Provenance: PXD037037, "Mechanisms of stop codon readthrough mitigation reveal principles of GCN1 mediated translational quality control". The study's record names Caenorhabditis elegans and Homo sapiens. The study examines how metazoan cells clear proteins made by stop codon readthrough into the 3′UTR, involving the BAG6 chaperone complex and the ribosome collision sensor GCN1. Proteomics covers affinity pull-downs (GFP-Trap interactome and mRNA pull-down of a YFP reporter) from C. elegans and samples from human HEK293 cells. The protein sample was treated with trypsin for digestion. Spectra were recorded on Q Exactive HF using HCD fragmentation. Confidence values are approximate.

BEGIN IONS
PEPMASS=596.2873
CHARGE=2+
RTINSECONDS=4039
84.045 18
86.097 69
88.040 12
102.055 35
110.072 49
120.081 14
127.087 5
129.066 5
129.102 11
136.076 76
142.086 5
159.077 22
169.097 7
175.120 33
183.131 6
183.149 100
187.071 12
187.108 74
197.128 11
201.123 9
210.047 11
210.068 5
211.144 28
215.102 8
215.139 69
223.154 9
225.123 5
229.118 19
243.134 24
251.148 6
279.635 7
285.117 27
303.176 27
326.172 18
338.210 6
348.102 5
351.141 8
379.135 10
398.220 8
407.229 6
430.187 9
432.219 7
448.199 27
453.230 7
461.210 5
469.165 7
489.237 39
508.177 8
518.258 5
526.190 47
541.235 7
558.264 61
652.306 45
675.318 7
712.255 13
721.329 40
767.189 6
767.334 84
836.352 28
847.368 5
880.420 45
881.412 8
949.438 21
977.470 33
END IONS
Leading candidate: EIIDYPGNDR (99%)
Theoretical neutral mass: 1190.5568 Da
Precursor mass error: +2.8 ppm
Share of listed intensity explained: 39%
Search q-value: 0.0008
Protein match: ADP-ribosylation factor-related protein 1 (CELE_R186.3, Q22013)
Protein positions: 90-99
Neutral mass: 1190.560 Da
Identified fragments: {"84.05": "imm E-H2O", "86.10": "imm L/I", "88.04": "imm D", "102.06": "a1", "136.08": "imm Y", "175.12": "y1", "215.14": "a2", "225.12": "b2-H2O", "243.13": "b2", "279.64": "y5++", "338.21": "b3-H2O", "453.23": "b4-H2O", "461.21": "y4", "489.24": "int IDYP", "541.24": "y5-NH3", "558.26": "y5", "721.33": "y6", "836.35": "y7", "949.44": "y8"}